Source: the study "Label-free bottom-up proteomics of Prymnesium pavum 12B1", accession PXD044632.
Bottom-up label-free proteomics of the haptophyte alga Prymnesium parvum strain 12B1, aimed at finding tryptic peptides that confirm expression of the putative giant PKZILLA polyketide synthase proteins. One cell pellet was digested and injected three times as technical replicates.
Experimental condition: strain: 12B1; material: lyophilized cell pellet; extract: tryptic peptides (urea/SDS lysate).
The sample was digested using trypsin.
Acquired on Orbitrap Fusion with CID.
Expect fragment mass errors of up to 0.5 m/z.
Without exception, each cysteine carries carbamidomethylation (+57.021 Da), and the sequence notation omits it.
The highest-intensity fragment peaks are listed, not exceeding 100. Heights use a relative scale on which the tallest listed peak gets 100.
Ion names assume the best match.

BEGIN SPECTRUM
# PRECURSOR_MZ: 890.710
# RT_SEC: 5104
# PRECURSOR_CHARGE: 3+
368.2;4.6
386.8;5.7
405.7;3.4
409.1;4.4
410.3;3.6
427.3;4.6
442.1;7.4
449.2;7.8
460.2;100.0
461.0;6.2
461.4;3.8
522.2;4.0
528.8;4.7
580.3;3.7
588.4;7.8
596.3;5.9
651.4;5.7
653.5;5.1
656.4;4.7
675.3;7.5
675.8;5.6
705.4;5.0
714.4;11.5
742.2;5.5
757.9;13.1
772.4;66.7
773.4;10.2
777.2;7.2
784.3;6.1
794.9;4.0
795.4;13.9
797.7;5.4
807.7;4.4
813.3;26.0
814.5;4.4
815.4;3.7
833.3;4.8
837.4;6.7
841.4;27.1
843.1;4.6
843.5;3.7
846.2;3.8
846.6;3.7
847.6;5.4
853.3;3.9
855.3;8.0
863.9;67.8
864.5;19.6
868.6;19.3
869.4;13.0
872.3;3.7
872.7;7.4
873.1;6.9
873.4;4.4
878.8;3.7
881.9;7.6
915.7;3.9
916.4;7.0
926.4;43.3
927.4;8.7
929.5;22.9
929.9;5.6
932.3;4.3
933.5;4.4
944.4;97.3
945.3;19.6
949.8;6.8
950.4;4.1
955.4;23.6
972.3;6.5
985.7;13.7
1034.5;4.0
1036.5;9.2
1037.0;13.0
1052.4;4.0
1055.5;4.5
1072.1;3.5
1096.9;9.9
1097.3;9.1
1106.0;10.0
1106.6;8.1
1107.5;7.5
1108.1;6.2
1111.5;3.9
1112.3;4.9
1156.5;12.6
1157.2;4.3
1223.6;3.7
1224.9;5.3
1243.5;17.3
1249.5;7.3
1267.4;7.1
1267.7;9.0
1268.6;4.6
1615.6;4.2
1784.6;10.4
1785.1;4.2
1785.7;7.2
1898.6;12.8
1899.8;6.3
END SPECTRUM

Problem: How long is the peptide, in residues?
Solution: Its length is 24 residues.

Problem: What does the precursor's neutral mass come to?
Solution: The value is 2669.108 Da, the product of (m/z − 1.00728) and 3.

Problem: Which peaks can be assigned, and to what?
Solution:
460.2	y4
588.4	y5 +Q
675.3	y6 +S
772.4	y7 +P
985.7	y9 +VN
714.4	y13++
757.9	y14++ +S
863.9	y16++ +PD
929.5	y17++ +M
1111.5	y20++ +FGC
449.2	b4
596.3	b5 +F
813.3	b7 +GC
944.4	b8 +M
1156.5	b10 +PD
1243.5	b11 +S
843.5	b15++
1784.6	b16 +V
1898.6	b17 +N
1106.0	b20++ +PSQ
442.1	y4-H2O
868.6	y8-H2O
795.4	b7-H2O
926.4	b8-H2O
1096.9	b20-H2O++
461.0	y4 isotope
773.4	y7 isotope
814.5	b7 isotope
869.4	y8-H2O isotope
927.4	b8-H2O isotope
945.3	b8 isotope

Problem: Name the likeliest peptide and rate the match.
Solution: FEATFGCMPDSPNCAVNPSQPSEK
Est. probability: 99%

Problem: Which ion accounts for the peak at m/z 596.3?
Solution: The identity of the m/z 596.3 peak is b5: the first 5 residues (FEATF), charge 1+.